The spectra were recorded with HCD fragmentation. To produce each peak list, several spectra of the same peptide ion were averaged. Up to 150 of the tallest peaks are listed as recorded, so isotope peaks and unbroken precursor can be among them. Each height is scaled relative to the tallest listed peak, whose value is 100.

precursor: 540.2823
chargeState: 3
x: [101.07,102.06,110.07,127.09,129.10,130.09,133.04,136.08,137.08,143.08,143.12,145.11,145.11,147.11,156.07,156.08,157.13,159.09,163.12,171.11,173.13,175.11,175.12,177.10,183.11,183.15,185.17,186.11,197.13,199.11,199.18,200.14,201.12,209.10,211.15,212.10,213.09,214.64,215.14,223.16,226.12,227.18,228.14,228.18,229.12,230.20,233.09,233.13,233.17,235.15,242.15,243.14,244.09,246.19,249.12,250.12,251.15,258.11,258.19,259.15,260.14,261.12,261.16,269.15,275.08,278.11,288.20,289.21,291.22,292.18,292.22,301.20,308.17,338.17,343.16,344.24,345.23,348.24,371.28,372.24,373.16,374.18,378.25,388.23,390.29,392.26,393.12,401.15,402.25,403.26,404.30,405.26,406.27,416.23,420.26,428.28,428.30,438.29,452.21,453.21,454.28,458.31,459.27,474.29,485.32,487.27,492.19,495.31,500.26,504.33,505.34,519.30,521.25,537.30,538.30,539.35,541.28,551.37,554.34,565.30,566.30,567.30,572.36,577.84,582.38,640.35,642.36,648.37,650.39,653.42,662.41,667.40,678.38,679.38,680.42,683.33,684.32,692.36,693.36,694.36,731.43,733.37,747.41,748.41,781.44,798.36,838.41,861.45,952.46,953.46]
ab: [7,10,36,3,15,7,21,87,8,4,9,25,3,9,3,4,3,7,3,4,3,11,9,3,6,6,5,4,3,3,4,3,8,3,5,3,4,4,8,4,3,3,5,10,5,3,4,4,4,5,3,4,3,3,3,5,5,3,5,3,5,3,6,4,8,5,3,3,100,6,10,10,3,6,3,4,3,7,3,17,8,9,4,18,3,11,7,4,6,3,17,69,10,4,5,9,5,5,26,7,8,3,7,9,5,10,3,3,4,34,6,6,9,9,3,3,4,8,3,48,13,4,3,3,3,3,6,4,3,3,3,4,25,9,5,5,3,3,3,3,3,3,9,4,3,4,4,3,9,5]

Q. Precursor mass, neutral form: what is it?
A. By the relation M = (m/z − 1.00728) × 3, M is 1617.825 Da.

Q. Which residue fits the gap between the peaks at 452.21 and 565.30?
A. Gap: 113.09 | Match: leucine or isoleucine (L/I) | Residue mass: 113.08

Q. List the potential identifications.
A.
1. (+144.10)-FC(+57.02)LLC(+57.02)NYVNK(+144.10), probability 99%

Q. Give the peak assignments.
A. y1 at 291.22; immonium Y at 136.08; y2 at 405.26; b3 at 565.30; y3 at 504.33; b2 at 452.21; b4 at 678.38; whole tag at 145.11; immonium C(cam) at 133.04; y2-NH3 at 388.23; b3 13C at 566.30; y1 13C at 292.22; y2 13C at 406.27; b4 13C at 679.38; b6 at 952.46; a3 at 537.30; immonium Y 13C at 137.08; internal-C(+57.02)N at 275.08; b2 13C at 453.21; y3 13C at 505.34; b1 at 292.18; internal-NY-CO at 250.12; internal-NY at 278.11; b6 13C at 953.46; y4 at 667.40; b5 at 838.41; internal-LL-CO at 199.18; b3 13C2 at 567.30; a4 at 650.39; y5 at 781.44; internal-LL at 227.18; a3 13C at 538.30

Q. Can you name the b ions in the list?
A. b1, b2, b3, b4, b5 and b6.

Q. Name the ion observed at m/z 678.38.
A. That's b4 at m/z 678.38, in other words the first 4 residues (FCLL), charge 1+.

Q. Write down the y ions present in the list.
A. y1, y2, y3, y4 and y5.